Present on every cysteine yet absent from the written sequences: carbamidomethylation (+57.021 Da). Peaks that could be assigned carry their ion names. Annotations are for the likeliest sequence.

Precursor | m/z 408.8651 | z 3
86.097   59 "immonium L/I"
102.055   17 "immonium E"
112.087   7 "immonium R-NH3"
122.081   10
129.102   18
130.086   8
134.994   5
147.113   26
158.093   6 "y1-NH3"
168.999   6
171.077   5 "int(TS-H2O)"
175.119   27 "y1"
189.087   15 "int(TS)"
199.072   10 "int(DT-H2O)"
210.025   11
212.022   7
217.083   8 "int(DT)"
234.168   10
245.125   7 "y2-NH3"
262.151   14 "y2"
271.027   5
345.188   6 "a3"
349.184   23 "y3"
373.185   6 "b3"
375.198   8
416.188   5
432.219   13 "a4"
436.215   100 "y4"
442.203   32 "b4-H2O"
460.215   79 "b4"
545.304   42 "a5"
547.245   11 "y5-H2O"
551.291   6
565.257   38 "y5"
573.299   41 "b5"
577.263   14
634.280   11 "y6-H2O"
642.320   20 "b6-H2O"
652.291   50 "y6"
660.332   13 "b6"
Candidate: RDTSLSESSSR
Estimated confidence: 0.99
Other candidates: -
Calculated monoisotopic mass: 1223.5742 Da; Precursor error: -0.6 ppm; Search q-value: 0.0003

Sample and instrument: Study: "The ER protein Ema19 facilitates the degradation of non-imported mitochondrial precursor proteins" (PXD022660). The study covers Chlamydomonas reinhardtii and Saccharomyces cerevisiae. Experimental condition: material: cell lysate; medium: full medium with 2% glucose; extract: GFP-Trap co-immunoprecipitation, on-bead tryptic digest. Enzyme: trypsin. The experiment used Q Exactive HF as its mass spectrometer. Fragment peaks have been charge-reduced to 1+ wherever their charge could be determined.